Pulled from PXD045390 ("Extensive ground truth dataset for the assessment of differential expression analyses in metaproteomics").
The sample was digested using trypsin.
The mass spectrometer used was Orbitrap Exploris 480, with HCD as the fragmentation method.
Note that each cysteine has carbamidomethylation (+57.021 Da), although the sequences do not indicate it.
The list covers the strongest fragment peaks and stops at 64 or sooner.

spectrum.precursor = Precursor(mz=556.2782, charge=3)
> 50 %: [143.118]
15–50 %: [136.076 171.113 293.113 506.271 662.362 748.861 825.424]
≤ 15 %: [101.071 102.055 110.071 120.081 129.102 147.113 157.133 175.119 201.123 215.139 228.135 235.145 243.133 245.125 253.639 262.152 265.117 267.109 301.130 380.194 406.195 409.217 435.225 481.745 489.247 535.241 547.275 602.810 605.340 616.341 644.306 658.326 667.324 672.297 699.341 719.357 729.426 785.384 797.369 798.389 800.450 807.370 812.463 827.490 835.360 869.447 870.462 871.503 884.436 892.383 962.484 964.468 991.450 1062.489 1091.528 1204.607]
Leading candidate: AVYELEHYGVPFSR
Certainty: confident, 99%
PTMs: none; Mass error: -1.4 ppm; Matched intensity: 81%; Bond coverage: 13 of 13; Order taken from the database: none
Labelled peaks: 102.06 = imm(E); 110.07 = imm(H); 120.08 = imm(F); 136.08 = imm(Y); 143.12 = a2+; 171.11 = b2+; 175.12 = y1+; 215.14 = internal-EL-CO; 243.13 = internal-EL; 245.13 = y2-NH3+; 253.64 = y4++; 262.15 = y2+; 265.12 = internal-YE-CO; 267.11 = internal-EH; 293.11 = internal-YE; 301.13 = internal-HY; 380.19 = internal-LEH; 406.20 = internal-YEL; 409.22 = y3+; 481.75 = y8++; 489.25 = y4-NH3+; 506.27 = y4+; 535.24 = internal-YELE; 602.81 = y10++; 605.34 = y5+; 658.33 = y11-H2O++; 662.36 = y6+; 667.32 = y11++; 748.86 = y12++; 798.39 = y13++; 825.42 = y7+; 962.48 = y8+; 1062.49 = b9+; 1091.53 = y9+; 1204.61 = y10+